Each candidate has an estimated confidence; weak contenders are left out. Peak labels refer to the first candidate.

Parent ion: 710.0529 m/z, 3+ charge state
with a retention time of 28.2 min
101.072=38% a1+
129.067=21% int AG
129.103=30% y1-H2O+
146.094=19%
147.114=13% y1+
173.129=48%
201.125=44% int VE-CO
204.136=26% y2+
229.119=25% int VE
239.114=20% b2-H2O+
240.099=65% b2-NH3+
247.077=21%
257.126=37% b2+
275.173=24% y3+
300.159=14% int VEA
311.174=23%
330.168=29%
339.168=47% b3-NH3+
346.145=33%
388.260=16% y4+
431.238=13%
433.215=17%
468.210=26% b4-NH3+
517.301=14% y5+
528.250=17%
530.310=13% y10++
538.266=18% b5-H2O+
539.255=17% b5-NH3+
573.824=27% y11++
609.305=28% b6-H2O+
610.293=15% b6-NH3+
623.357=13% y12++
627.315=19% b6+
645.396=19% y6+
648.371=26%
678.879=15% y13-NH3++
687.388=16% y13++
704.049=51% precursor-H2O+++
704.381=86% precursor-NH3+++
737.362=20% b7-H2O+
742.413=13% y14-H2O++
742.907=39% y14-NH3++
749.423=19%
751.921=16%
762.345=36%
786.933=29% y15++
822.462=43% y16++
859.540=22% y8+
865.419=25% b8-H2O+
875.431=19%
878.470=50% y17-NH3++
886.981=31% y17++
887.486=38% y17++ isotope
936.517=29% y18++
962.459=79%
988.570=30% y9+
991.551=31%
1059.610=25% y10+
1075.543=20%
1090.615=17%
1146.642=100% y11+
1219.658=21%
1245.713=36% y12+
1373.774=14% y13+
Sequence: QQVEAAQQVSAETLKELAGK, 0.99
Modified residues: none
Mass error: +9.3 ppm
Share of listed intensity explained: 73%
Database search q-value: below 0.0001
Neutral mass: 2127.137 Da
Probably mixed in: MDVISISEDAAGGR (2+, m/z 710.84): b2+ 247.077, b3+ 346.145, y5+ 431.238, y8+ 762.345, y9+ 875.431, y10+ 962.459, y11+ 1075.543

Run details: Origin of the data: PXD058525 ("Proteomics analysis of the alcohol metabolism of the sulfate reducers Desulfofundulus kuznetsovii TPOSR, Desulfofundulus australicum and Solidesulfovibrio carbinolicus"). Sample conditions: material: cells; genotype: wild type; treatment: electron donor: ethanol; dose: 20 mM; medium: sulfate basal medium with cobalt and vitamin B12; time: mid-exponential phase. Protease used: trypsin. The measurements used Orbitrap Exploris 480 as the mass spectrometer and HCD for fragmentation.